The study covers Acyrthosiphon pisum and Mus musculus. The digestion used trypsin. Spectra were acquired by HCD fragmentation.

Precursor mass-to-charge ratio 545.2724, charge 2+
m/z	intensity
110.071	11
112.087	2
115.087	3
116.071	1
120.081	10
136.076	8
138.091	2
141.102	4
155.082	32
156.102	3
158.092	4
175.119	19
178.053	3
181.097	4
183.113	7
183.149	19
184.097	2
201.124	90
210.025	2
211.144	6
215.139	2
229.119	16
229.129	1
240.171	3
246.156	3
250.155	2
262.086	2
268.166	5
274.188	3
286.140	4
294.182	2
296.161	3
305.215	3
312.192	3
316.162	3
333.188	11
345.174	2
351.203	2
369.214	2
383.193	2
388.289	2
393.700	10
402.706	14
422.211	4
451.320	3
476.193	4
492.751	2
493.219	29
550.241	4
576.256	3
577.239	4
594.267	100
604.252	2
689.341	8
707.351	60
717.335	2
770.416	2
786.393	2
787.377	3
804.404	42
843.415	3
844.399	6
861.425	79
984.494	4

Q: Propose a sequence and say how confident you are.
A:
#1 DLGPLTC[Carbamidomethyl]SAR, probability 0.99

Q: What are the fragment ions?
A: 175.119 y1, 246.156 y2, 333.188 y3, 493.219 y4, 594.267 y5, 707.351 y6, 804.404 y7, 402.706 y7++, 861.425 y8, 229.119 b2, 286.140 b3, 383.193 b4, 158.092 y1-NH3, 229.129 y2-NH3, 316.162 y3-NH3, 476.193 y4-NH3, 576.256 y5-H2O, 577.239 y5-NH3, 689.341 y6-H2O, 345.174 y6-H2O++, 786.393 y7-H2O, 787.377 y7-NH3, 393.700 y7-H2O++, 843.415 y8-H2O, 422.211 y8-H2O++, 201.124 a2, 155.082 internal GP, 183.149 internal PL-CO, 211.144 internal PL, 215.139 internal LT, 262.086 internal TC[Carbamidomethyl], 268.166 internal LGP, 294.182 internal PLT-H2O, 312.192 internal PLT, 369.214 internal GPLT, 112.087 imm. R-NH3

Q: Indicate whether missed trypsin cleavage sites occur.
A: Count: 0.

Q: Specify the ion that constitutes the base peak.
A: The annotation at m/z 594.267 is y5, which stands for the last 5 residues (TCSAR), charge 1+.

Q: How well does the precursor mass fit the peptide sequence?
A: The calculated m/z equals 545.2715; accordingly, the error equals +1.7 ppm.